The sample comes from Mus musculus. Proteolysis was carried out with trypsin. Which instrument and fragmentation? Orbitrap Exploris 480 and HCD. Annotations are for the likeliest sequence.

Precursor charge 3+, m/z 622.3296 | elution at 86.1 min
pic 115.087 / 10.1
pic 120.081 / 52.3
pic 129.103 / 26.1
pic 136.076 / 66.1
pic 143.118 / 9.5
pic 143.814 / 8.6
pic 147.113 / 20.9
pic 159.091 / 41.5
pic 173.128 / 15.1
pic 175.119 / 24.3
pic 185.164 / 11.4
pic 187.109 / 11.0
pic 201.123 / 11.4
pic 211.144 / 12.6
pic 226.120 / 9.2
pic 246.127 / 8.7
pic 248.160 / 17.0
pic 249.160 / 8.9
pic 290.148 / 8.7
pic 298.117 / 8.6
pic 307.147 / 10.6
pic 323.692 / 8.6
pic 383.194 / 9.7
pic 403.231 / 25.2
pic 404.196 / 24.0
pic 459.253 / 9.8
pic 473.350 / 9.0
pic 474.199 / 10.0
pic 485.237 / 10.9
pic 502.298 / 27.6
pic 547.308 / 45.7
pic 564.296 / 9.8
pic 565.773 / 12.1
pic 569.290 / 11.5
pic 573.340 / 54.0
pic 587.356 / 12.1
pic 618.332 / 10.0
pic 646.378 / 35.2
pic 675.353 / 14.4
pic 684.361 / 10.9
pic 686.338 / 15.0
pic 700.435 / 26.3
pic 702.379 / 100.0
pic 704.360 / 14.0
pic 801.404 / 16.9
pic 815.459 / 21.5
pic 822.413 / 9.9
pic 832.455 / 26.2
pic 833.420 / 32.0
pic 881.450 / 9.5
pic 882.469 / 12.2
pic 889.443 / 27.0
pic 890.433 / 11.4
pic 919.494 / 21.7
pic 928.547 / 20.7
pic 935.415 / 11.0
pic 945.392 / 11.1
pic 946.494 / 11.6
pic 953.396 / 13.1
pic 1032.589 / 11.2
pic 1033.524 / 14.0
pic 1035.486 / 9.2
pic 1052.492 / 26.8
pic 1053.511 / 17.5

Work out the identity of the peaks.
y12(2+) 702.379; imm F 120.081; y5 547.308; imm W 159.091; y6 646.378; b7 833.420; y7 832.455; y1-18 129.103; y8 919.494; y1 147.113; y2 248.160; b6 704.360; b9 1033.524; b8 946.494; y9 1032.589; b2-18 226.120; y6(2+) 323.692

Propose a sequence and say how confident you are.
DKAFELELSWVGELTK
Chance of being right: 0.99
Could also be: n/a

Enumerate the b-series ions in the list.
b6, b7, b8 and b9.

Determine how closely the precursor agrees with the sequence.
Calculated m/z: 622.3279; error: +2.8 ppm.

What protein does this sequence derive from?
Proteasome subunit alpha type-3 (Psma3, O70435), residues 207 to 222.